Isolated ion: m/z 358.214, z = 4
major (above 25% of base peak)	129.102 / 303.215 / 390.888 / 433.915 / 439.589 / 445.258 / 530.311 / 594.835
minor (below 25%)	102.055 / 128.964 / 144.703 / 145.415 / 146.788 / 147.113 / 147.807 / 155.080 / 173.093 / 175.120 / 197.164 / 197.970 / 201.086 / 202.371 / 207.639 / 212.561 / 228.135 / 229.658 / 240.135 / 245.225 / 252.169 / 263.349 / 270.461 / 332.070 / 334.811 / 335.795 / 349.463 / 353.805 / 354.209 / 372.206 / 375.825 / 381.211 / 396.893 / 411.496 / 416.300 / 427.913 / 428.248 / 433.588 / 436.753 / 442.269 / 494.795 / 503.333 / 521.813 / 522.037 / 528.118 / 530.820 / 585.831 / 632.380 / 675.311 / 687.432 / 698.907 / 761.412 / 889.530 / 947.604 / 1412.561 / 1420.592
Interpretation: LKEAVKEESIKR
Conf.: almost certain
Modified residues: none
Chemical formula: C62H112N18O20
Calculated mass: 1428.8300 Da
Species: Homo sapiens
Precursor neutral mass: 1428.827 Da
Peak annotations: y1 at 175.120, y2 at 303.215, y3 at 416.300, y4 at 503.333, y4^2 at 252.169, y5 at 632.380, y6 at 761.412, y6^2 at 381.211, y7^2 at 445.258, y8^2 at 494.795, y9^2 at 530.311, y10^2 at 594.835, y10^3 at 396.893, y11^3 at 439.589, b4 at 442.269, y6-H2O^2 at 372.206, y7-NH3^2 at 436.753, y10-H2O^2 at 585.831, int. EA-CO at 173.093, int. EA at 201.086, int. KEAV at 428.248, E immonium at 102.055

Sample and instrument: Sample: Homo sapiens. Cleavage enzyme: trypsin. Fragmentation by HCD.